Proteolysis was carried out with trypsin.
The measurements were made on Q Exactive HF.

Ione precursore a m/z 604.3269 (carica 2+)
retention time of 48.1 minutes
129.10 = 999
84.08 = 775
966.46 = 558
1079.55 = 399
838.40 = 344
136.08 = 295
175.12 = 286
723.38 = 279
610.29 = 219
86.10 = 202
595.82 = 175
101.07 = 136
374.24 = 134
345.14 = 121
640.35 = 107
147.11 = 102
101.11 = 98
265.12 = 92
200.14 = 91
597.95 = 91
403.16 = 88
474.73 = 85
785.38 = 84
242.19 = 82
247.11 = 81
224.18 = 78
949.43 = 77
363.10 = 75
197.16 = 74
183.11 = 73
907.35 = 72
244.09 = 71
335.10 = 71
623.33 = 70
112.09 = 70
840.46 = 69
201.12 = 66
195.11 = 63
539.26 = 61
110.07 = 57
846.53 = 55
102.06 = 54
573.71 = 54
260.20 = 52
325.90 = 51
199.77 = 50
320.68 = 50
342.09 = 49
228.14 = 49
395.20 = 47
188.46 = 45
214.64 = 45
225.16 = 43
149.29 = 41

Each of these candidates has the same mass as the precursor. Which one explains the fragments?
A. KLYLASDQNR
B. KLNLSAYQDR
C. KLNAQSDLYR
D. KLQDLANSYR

It's D: KLQDLANSYR. The counts of b and y ions that match are 4 for A, 4 for B, 4 for C and 8 for D.

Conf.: confident, 99%
Identified fragments:
  84.08 K-NH3 immonium
  86.10 L/I immonium
  101.07 Q immonium
  101.11 a1
  112.09 R-NH3 immonium
  136.08 Y immonium
  175.12 y1
  224.18 b2-H2O
  225.16 b2-NH3
  242.19 b2
  244.09 internal QD
  474.73 y8-H2O^2
  539.26 y4
  595.82 precursor-NH3^2
  610.29 y5
  723.38 y6
  838.40 y7
  949.43 y8-NH3
  966.46 y8
  1079.55 y9